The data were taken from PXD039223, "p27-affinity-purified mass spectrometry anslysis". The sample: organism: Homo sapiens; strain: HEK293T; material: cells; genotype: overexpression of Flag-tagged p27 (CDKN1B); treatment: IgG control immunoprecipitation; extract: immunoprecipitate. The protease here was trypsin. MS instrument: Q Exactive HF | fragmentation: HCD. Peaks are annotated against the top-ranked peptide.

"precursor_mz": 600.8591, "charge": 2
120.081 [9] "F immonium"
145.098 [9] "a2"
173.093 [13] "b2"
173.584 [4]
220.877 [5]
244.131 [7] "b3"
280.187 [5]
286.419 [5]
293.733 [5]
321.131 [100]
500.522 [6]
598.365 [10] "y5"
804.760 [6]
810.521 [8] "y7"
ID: TAAFVLPVLNR
Confidence in the match: probable, 90%
Theoretical neutral mass: 1199.7026 Da
Mass error: +0.8 ppm
Intensity explained: 29%
Bond coverage: 4 of 10
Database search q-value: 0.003
Order taken from the database: T1-A2, V5-L6, P7-R11